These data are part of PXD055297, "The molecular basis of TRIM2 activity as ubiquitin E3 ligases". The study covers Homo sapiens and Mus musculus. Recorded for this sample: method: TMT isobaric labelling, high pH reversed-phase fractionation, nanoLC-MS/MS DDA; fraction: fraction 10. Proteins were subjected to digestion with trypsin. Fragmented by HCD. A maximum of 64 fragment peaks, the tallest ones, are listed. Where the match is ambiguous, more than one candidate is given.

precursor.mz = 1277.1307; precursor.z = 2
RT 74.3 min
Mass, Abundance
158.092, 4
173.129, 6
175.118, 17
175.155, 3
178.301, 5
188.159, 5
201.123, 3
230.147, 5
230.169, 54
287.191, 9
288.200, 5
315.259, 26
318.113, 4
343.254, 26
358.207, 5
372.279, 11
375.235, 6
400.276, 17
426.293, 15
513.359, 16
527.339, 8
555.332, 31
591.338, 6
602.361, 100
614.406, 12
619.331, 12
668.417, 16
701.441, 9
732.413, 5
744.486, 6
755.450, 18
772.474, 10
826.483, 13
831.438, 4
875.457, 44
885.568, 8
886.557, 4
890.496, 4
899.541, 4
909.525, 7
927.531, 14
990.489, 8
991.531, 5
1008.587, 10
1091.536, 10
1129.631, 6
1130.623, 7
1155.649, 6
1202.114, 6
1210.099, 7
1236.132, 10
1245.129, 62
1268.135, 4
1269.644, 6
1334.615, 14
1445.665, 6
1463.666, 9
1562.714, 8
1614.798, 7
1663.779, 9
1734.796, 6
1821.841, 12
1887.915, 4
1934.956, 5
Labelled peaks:
y(1) +R: 175.118
y(2) +L: 288.200
y(3) +S: 375.235
y(6) +AGV: 602.361
y(9) +TGD: 875.457
y(10) +D: 990.489
y(11) +T: 1091.536
y(13) +NE: 1334.615
y(14) +E: 1463.666
y(15) +V: 1562.714
y(16) +T: 1663.779
y(17) +A: 1734.796
y(18) +S: 1821.841
y(19) +L: 1934.956
b(1) +[TMT6plex]-L: 343.254
b(3) +M[Oxidation]E: 619.331
b(4) +L: 732.413
b(6) +SA: 890.496
b(7) +T: 991.531
y(1)-NH3: 158.092
y(3)-NH3: 358.207
y(14)-H2O: 1445.665
b(2)-CH4SO: 426.293
b(3)-CH4SO: 555.332
b(4)-CH4SO: 668.417
b(5)-CH4SO: 755.450
b(6)-CH4SO: 826.483
b(7)-CH4SO: 927.531
b(9)-CH4SO: 1155.649
b(13)-CH4SO: 1614.798
a(1): 315.259
a(3): 591.338
precursor-CH4SO²⁺: 1245.129
precursor-H2O²⁺: 1268.135
internal-LS-CO: 173.129
internal-LS: 201.123
cleaved tag: 230.169
Suggested sequence: [TMT6plex]-LM[Oxidation]ELSATVENETDTGDAGVSLR
How sure: 0.99
Elemental formula: C102[13C]4H178N27[15N]O42S
Intensity explained: 75%
Backbone bonds with an ion: 15 of 21
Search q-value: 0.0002
From protein: Centrosomal protein of 170 kDa (Cep170, Q6A065)
Measured neutral mass: 2552.247 Da